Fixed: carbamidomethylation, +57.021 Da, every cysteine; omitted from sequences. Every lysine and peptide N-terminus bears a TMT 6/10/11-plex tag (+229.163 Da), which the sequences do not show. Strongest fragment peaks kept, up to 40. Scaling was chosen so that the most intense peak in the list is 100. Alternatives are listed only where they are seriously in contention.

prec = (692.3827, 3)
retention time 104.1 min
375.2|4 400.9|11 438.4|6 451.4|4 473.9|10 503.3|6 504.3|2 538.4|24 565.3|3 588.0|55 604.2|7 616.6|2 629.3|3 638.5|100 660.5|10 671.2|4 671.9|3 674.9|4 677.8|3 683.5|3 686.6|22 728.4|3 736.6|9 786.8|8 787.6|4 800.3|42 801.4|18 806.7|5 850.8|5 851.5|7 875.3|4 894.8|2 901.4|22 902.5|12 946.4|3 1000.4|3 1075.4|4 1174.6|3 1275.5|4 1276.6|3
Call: AEQLGFAEVTPVTGASLR - 99%
Modified residues: only the fixed ones; Elemental formula: C89[13C]4H152N23[15N]O29; Calculated monoisotopic mass: 2074.1262 Da; Share of listed intensity explained: 83%; Bond coverage: 9 of 17; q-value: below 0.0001; Source protein: Double-stranded RNA-specific adenosine deaminase (Adar, Q99MU3); Protein positions: 748-765; Measured neutral mass: 2074.126 Da
Peak labels: y3 (375.2); y8^2 (400.9); b7^2 (473.9); y5 (503.3); y5 isotope (504.3); b8^2 (538.4); y11^2 (565.3); b9^2 (588.0); y6 (604.2); b10-18^2 (629.3); b10^2 (638.5); b4 (671.2); b11-18^2 (677.8); b12^2 (736.6); b13^2 (786.8); y8 (800.3); y8 isotope (801.4); b15^2 (850.8); b6 (875.3); y9 (901.4); y9 isotope (902.5); b7 (946.4); y10 (1000.4); b8 (1075.4); b9 (1174.6); b10 (1275.5); b10 isotope (1276.6)

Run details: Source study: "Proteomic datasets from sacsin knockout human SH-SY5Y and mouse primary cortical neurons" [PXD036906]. The sample was sourced from Mus musculus. The digesting enzyme was trypsin. These are CID spectra. MS2 resolution: low (0.5 m/z tolerance).